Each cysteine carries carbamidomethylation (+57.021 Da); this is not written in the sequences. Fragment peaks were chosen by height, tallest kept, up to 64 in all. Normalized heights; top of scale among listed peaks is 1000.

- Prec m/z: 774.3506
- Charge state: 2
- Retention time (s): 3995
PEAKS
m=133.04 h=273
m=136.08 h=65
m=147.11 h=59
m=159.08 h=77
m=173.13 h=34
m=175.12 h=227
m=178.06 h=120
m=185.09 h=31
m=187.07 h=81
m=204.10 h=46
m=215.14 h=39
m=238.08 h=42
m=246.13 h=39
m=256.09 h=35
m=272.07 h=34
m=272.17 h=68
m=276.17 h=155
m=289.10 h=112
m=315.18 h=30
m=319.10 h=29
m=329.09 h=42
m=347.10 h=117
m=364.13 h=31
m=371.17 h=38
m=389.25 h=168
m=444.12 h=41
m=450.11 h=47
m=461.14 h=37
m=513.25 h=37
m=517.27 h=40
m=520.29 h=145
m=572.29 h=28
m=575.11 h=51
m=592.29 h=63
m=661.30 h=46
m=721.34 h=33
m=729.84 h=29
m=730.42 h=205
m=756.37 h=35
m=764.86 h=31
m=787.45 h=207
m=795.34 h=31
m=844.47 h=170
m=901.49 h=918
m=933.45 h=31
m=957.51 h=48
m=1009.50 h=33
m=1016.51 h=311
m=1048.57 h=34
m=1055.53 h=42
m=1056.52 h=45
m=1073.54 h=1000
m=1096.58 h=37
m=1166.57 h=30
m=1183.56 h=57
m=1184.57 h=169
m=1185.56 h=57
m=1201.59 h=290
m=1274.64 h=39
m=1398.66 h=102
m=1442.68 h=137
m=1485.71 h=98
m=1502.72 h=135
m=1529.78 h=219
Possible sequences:
- DACQGDGGGPLMITR - 99%
Modified residues: only the fixed ones
Explained intensity: 69%
Cleavages seen: 12 of 14
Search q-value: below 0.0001
Observed mass: 1546.687 Da
Order taken from the database: D1-A2, P10-L11
Ion assignments: C(cam) immonium (133.04), a2 (159.08), y1 (175.12), b2 (187.07), int(IT) (215.14), y2 (276.17), int(CQ) (289.10), a3 (319.10), b3-H2O (329.09), b3 (347.10), y3 (389.25), int(CQGD) (461.14), y4 (520.29), y12-H2O^2 (592.29), y6 (730.42), y7 (787.45), y8 (844.47), y9 (901.49), y10 (1016.51), y11-H2O (1055.53), y11-NH3 (1056.52), y11 (1073.54), y12-NH3 (1184.57), y12 (1201.59)

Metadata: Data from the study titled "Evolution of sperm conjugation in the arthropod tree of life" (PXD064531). The sample: organism: Cuerna striata; material: spermatostyles (pooled from several males); extract: SDS-PAGE gel slice, in-gel tryptic digest; fraction: gel slice 4. Peptides were produced with trypsin as the protease. The instrument used was Orbitrap Fusion Lumos.